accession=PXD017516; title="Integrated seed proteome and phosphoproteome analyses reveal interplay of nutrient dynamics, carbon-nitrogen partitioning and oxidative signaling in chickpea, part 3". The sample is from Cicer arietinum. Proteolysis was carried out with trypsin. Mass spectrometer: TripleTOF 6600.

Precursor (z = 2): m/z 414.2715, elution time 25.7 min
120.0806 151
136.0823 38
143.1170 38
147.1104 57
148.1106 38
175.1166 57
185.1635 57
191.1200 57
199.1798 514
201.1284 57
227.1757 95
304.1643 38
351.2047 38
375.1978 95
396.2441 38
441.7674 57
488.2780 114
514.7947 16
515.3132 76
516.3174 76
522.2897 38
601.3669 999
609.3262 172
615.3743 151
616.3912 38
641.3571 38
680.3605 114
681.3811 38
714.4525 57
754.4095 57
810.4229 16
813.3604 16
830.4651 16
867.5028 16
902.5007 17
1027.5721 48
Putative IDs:
#1 IIILAER (tentative)
#2 LILLAER (tentative)
Precursor neutral mass: 826.528 Da
Peaks accounted for for the leading candidate:
- y1, 175.1166
- y2, 304.1643
- y3, 375.1978
- y4, 488.2780
- y5, 601.3669
- y6, 714.4525
- b2, 227.1757
- a2, 199.1798